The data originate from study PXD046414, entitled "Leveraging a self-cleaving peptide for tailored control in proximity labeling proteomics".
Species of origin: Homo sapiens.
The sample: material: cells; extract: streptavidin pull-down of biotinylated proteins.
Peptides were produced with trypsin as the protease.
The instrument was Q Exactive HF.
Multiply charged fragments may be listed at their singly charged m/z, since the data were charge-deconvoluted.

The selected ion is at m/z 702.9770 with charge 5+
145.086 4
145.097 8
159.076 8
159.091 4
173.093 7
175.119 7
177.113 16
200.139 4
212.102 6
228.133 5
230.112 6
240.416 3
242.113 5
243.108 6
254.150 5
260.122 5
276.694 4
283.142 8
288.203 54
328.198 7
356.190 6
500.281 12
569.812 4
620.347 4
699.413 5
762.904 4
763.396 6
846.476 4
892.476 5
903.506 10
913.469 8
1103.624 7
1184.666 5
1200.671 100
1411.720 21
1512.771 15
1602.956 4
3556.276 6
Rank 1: GGLGATASATGSEGVNLHRPQVHIPSLGFAKPDLR (90%)
Modified residues: none
Cleavages seen: 10 of 34
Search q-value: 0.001
Protein: Protein AHNAK2 (AHNAK2, Q8IVF2)
Position in protein: 5071-5105
Measured neutral mass: 3509.849 Da
Fragment matches: 175.119: y(1)+ | 288.203: y(2)+ | 500.281: y(4)+ | 699.413: y(6)+ | 846.476: y(7)+ | 903.506: y(8)+ | 1103.624: y(10)+ | 1200.671: y(11)+ | 228.133: b(3)+ | 356.190: b(5)+ | 200.139: a(3)+ | 328.198: a(5)+ | 145.097: int AT-CO | 159.076: int AS | 173.093: int AT | 212.102: int GAT-H2O | 230.112: int GAT | 242.113: int TAS-H2O | 260.122: int TAS